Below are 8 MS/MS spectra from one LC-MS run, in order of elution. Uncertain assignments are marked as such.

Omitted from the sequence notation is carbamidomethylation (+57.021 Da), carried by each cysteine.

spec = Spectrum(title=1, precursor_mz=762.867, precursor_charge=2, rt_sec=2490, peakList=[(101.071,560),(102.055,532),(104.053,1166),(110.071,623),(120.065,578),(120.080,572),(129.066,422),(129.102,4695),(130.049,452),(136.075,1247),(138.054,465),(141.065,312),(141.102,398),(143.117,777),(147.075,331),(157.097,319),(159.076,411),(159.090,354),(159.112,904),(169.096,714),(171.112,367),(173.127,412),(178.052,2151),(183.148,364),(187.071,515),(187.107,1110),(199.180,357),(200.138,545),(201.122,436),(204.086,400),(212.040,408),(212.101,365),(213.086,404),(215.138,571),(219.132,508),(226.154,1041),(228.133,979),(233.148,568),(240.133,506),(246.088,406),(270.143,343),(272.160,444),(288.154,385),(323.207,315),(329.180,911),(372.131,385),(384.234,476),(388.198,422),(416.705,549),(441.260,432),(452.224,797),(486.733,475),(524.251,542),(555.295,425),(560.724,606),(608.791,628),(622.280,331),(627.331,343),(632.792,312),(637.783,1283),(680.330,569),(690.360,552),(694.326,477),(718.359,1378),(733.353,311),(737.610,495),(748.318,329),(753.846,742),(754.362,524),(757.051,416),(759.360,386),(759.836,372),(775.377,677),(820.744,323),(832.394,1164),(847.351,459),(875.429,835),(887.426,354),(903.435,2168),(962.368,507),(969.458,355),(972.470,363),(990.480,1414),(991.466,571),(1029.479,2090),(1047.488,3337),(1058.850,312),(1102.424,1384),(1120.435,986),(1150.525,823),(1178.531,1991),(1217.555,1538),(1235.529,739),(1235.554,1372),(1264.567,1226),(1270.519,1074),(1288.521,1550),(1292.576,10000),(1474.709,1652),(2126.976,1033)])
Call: RGGLGGGYGGASGMGGIT - 99%
Mods: none
Protein match: Keratin, type II cytoskeletal 8 (KRT8, P05787)
Precursor neutral mass: 1523.719 Da
Fragment ions: 120.065 (y1); 233.148 (y2); 622.280 (y7); 384.234 (b4); 441.260 (b5); 555.295 (b7); 718.359 (b8); 775.377 (b9); 388.198 (b9++); 832.394 (b10); 416.705 (b10++); 903.435 (b11); 452.224 (b11++); 990.480 (b12); 1047.488 (b13); 524.251 (b13++); 1178.531 (b14); 1235.554 (b15); 1292.576 (b16); 102.055 (y1-H2O); 215.138 (y2-H2O); 272.160 (y3-H2O); 329.180 (y4-H2O); 972.470 (b12-H2O); 486.733 (b12-H2O++); 1029.479 (b13-H2O); 1217.555 (b15-H2O); 637.783 (b16-H2O++); 694.326 (b17-H2O++); 690.360 (a8); 753.846 (prec-H2O++); 101.071 (internal GA-CO); 129.066 (internal GA); 141.065 (internal AS-H2O); 143.117 (internal GL-CO); 159.076 (internal AS); 171.112 (internal GL); 228.133 (internal GGL); 246.088 (internal GMG); 104.053 (immonium M); 136.075 (immonium Y)

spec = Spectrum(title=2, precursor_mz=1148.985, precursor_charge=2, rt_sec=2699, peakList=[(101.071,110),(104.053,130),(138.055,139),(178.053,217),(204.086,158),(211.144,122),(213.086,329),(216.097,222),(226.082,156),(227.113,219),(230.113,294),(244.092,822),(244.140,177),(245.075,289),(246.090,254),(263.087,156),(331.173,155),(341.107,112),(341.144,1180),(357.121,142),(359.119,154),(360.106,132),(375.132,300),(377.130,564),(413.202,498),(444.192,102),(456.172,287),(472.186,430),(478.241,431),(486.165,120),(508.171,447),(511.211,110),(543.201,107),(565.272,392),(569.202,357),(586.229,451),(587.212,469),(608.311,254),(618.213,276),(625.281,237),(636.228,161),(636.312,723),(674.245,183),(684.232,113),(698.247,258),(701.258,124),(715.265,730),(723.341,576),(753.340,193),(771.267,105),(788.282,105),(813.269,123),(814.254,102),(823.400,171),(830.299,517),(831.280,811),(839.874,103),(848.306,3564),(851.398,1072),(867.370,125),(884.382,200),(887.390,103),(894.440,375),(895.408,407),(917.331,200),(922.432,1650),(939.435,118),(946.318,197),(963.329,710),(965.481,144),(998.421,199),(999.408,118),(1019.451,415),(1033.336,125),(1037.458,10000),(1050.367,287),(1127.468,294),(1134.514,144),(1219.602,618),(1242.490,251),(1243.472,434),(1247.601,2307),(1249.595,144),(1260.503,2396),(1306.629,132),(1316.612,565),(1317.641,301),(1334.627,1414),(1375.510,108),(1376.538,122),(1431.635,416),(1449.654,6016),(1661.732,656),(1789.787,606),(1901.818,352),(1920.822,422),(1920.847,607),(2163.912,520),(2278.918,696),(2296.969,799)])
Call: SRSFSASQADPLSDPDQMNED - 99%
Mods: none
Protein match: Pro-glucagon (GCG, P01275)
Precursor neutral mass: 2295.955 Da
Fragment ions: 263.087 (y2); 377.130 (y3); 508.171 (y4); 636.228 (y5); 848.306 (y7); 963.329 (y8); 1050.367 (y9); 1260.503 (y11); 244.140 (b2); 331.173 (b3); 478.241 (b4); 565.272 (b5); 636.312 (b6); 723.341 (b7); 851.398 (b8); 922.432 (b9); 1037.458 (b10); 1134.514 (b11); 1247.601 (b12); 1334.627 (b13); 1449.654 (b14); 1661.732 (b16); 1789.787 (b17); 895.408 (b17++); 1920.847 (b18); 2163.912 (b20); 245.075 (y2-H2O); 359.119 (y3-H2O); 360.106 (y3-NH3); 618.213 (y5-H2O); 830.299 (y7-H2O); 831.280 (y7-NH3); 946.318 (y8-NH3); 1033.336 (y9-NH3); 1242.490 (y11-H2O); 1243.472 (y11-NH3); 227.113 (b2-NH3); 1019.451 (b10-H2O); 1316.612 (b13-H2O); 1431.635 (b14-H2O); 608.311 (a6); 823.400 (a8); 894.440 (a9); 1219.602 (a12); 1306.629 (a13); 2296.969 (prec); 211.144 (internal PL); 213.086 (internal DP); 216.097 (internal SQ); 244.092 (internal DQ); 246.090 (internal MN); 341.144 (internal PDQ); 375.132 (internal DQM); 413.202 (internal DPLS); 456.172 (internal DPDQ); 472.186 (internal PDQM); 586.229 (internal PDQMN); 625.281 (internal PLSDPD); 715.265 (internal PDQMNE); 101.071 (immonium Q); 104.053 (immonium M)

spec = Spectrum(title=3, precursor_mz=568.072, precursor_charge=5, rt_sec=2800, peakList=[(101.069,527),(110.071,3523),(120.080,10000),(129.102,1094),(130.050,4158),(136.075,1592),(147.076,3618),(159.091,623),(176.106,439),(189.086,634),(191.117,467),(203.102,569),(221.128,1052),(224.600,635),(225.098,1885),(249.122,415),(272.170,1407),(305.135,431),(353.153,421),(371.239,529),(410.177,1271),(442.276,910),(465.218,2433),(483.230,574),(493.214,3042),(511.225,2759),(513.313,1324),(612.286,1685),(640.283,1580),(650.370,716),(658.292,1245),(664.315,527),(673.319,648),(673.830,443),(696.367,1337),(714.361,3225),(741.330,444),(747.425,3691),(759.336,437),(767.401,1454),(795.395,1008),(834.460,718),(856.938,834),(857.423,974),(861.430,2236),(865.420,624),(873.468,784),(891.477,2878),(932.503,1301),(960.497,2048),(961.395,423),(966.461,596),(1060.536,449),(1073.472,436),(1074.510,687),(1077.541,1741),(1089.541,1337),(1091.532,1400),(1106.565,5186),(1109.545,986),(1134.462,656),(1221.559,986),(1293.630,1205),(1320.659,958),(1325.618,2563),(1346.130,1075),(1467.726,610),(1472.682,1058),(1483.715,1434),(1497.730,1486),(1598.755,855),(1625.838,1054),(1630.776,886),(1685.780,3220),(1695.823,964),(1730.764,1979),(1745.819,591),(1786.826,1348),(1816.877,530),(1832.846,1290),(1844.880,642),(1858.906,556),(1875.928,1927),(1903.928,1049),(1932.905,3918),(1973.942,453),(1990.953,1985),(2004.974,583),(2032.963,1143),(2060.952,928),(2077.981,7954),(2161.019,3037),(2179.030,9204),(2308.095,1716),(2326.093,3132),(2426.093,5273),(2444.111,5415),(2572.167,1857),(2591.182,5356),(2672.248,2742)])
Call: HSQGTFTSDYSKYLDSRRAQDFVQ - 99%
Mods: none
Precursor neutral mass: 2835.324 Da
Fragment ions: 147.076 (y1); 1106.565 (y9); 1497.730 (y12); 1625.838 (y13); 856.938 (y14++); 1875.928 (y15); 1990.953 (y16); 664.315 (y16+++); 2077.981 (y17); 2179.030 (y18); 2326.093 (y19); 225.098 (b2); 353.153 (b3); 410.177 (b4); 511.225 (b5); 658.292 (b6); 759.336 (b7); 961.395 (b9); 1730.764 (b15); 2444.111 (b21); 2591.182 (b22); 130.050 (y1-NH3); 1089.541 (y9-NH3); 1695.823 (y14-NH3); 1858.906 (y15-NH3); 1973.942 (y16-NH3); 2060.952 (y17-NH3); 2161.019 (y18-H2O); 2308.095 (y19-H2O); 493.214 (b5-H2O); 640.283 (b6-H2O); 741.330 (b7-H2O); 2426.093 (b21-H2O); 2672.248 (b23-H2O); 483.230 (a5); 189.086 (internal TS); 221.128 (internal TF-CO); 249.122 (internal TF); 110.071 (immonium H); 120.080 (immonium F); 136.075 (immonium Y)

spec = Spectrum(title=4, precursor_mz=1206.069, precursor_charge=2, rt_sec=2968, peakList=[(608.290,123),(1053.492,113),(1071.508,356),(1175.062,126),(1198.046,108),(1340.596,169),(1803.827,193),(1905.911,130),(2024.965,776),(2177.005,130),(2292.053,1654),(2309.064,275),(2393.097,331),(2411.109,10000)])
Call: (+42.01)-ASADSRRVADGGGAGGTFQPYLDT - 60% / anything else - 40%
Precursor neutral mass: 2410.123 Da
Fragment ions: 608.290 (y5); 1340.596 (y14); 2024.965 (y20); 1071.508 (b10); 1803.827 (b19); 2177.005 (b22); 2292.053 (b23); 1053.492 (b10-H2O); 2411.109 (prec)

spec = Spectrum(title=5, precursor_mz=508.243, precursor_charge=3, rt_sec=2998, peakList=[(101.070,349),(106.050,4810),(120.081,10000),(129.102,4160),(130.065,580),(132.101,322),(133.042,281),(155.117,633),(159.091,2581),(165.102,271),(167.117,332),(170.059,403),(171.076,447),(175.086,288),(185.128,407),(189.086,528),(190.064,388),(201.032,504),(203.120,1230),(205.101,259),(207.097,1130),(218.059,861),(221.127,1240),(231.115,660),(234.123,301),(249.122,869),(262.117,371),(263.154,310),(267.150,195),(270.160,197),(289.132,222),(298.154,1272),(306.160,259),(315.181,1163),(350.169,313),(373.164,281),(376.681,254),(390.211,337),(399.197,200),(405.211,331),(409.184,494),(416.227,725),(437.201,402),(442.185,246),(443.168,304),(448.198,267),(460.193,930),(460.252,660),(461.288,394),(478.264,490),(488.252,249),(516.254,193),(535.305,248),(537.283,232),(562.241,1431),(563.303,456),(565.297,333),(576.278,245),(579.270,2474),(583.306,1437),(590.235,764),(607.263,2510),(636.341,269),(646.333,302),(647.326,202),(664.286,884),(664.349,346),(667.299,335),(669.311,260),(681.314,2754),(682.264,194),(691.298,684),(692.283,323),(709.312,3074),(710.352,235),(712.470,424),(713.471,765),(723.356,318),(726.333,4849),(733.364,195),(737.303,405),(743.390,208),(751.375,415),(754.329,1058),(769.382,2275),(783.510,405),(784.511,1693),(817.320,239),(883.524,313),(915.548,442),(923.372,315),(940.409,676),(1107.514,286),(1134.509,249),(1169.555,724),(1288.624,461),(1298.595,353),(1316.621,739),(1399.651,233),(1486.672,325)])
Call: GCKNFFWKTFTS - 99%
Mods: only the fixed ones
Precursor neutral mass: 1521.707 Da
Fragment ions: 106.050 (y1); 207.097 (y2); 583.306 (y5); 769.382 (y6); 218.059 (b2); 460.193 (b4); 607.263 (b5); 754.329 (b6); 940.409 (b7); 1169.555 (b9); 1316.621 (b10); 189.086 (y2-H2O); 437.201 (y4-H2O); 565.297 (y5-H2O); 751.375 (y6-H2O); 376.681 (y6-NH3++); 1288.624 (y10-NH3); 442.185 (b4-H2O); 443.168 (b4-NH3); 590.235 (b5-NH3); 737.303 (b6-NH3); 923.372 (b7-NH3); 576.278 (b9-H2O++); 1298.595 (b10-H2O); 1399.651 (b11-H2O); 190.064 (a2); 579.270 (a5); 726.333 (a6); 221.127 (internal TF-CO); 234.123 (internal NF-CO); 249.122 (internal TF); 262.117 (internal NF); 289.132 (internal CK); 315.181 (internal WK); 350.169 (internal TFT); 390.211 (internal KNF); 409.184 (internal NFF); 416.227 (internal WKT); 478.264 (internal KTFT); 537.283 (internal KNFF); 120.081 (immonium F); 133.042 (immonium C(cam)); 159.091 (immonium W)

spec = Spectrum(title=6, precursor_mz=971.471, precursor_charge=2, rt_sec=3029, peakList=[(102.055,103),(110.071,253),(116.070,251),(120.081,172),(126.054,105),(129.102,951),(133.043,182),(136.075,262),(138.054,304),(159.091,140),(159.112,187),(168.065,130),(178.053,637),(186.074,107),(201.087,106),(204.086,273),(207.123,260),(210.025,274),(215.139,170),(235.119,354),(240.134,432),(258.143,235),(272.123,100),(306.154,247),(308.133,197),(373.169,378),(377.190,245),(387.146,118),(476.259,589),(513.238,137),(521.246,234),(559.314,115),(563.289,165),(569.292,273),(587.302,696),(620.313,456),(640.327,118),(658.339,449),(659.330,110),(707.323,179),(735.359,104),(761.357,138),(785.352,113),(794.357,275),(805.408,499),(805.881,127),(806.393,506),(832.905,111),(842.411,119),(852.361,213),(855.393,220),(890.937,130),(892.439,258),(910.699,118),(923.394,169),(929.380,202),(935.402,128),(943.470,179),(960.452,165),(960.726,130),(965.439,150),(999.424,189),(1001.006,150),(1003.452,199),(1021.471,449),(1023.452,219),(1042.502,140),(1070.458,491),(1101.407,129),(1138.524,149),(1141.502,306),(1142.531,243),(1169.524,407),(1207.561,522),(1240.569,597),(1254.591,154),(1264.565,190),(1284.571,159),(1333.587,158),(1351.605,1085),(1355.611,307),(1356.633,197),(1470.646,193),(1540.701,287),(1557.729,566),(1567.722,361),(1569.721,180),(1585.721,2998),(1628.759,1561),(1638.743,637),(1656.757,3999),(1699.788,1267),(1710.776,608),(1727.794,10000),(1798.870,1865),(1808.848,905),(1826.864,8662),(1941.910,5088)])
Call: KEDTLAFSEWGSPHAAVP - 99%
Mods: none
Protein match: Pancreatic polypeptide prohormone (PPY, P01298)
Precursor neutral mass: 1940.927 Da
Fragment ions: 116.070 (y1); 215.139 (y2); 1355.611 (y13); 258.143 (b2); 373.169 (b3); 587.302 (b5); 658.339 (b6); 805.408 (b7); 892.439 (b8); 1021.471 (b9); 1207.561 (b10); 1264.565 (b11); 1351.605 (b12); 1585.721 (b14); 1656.757 (b15); 1727.794 (b16); 1826.864 (b17); 240.134 (b2-H2O); 569.292 (b5-H2O); 640.327 (b6-H2O); 1333.587 (b12-H2O); 1567.722 (b14-H2O); 1638.743 (b15-H2O); 1710.776 (b16-NH3); 855.393 (b16-H2O++); 1808.848 (b17-H2O); 1557.729 (a14); 1628.759 (a15); 1798.870 (a17); 207.123 (internal PH-CO); 235.119 (internal PH); 306.154 (internal PHA); 377.190 (internal PHAA); 476.259 (internal PHAAV); 102.055 (immonium E); 110.071 (immonium H); 120.081 (immonium F); 159.091 (immonium W)

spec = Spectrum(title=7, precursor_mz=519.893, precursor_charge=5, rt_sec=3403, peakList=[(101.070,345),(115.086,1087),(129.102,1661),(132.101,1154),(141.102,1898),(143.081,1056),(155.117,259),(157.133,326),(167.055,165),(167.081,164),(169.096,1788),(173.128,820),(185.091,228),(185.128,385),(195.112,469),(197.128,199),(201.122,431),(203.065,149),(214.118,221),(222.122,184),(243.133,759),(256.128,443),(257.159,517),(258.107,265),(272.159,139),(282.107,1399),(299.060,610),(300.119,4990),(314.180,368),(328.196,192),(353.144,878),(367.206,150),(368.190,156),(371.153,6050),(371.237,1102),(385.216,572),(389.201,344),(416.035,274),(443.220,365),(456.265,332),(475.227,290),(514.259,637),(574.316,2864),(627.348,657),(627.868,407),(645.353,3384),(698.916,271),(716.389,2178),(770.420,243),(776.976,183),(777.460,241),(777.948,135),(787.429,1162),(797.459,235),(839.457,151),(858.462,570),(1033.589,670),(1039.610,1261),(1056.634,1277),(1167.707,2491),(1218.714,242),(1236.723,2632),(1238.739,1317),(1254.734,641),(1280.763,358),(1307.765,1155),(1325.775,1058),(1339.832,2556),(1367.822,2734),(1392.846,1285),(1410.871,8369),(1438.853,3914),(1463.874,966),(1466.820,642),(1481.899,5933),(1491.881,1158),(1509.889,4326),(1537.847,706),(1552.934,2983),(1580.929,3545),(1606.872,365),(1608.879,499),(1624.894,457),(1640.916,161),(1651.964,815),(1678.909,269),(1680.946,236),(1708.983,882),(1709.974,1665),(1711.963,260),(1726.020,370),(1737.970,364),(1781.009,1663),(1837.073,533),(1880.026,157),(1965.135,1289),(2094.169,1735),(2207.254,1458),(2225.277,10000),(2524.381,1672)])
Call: APSDPRLRQFLQKSLAAAAGKQEL - 98%
Mods: none
Protein match: Somatostatin (SST, P61278)
Precursor neutral mass: 2594.429 Da
Fragment ions: 132.101 (y1); 389.201 (y3); 574.316 (y5); 645.353 (y6); 716.389 (y7); 787.429 (y8); 858.462 (y9); 2225.277 (y20); 2524.381 (y23); 169.096 (b2); 256.128 (b3); 371.153 (b4); 1537.847 (b13); 1624.894 (b14); 1737.970 (b15); 1880.026 (b17); 627.348 (b17+++); 243.133 (y2-H2O); 353.144 (b4-H2O); 1606.872 (b14-H2O); 141.102 (a2); 1709.974 (a15); 214.118 (internal AAA); 257.159 (internal AGK); 272.159 (internal SLA); 282.107 (internal PSD-H2O); 300.119 (internal PSD); 314.180 (internal GKQ); 328.196 (internal AAGK); 385.216 (internal AGKQ); 443.220 (internal GKQE); 101.070 (immonium Q)

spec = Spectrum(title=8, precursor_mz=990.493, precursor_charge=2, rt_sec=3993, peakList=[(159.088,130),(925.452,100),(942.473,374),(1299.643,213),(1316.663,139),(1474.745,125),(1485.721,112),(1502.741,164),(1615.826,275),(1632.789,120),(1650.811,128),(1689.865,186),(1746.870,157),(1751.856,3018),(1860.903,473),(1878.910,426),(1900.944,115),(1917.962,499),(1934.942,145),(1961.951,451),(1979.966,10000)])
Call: LDSRRAQDFVQWLMNT - 90%
Mods: none
Precursor neutral mass: 1978.971 Da
Fragment ions: 1751.856 (y14); 942.473 (b8); 1316.663 (b11); 1502.741 (b12); 1615.826 (b13); 1746.870 (b14); 1860.903 (b15); 925.452 (b8-NH3); 1299.643 (b11-NH3); 1485.721 (b12-NH3); 1474.745 (a12); 1979.966 (prec)

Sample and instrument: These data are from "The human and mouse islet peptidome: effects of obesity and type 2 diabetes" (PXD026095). The study's record names Homo sapiens and Mus musculus. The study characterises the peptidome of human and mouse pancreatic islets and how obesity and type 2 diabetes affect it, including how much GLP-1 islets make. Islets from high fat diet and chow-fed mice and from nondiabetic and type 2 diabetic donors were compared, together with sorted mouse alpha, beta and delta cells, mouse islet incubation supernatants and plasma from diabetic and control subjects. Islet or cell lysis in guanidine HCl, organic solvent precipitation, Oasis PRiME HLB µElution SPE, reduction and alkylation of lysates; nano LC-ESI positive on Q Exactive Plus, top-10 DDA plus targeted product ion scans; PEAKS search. Digestion: none; peptides measured without protease treatment.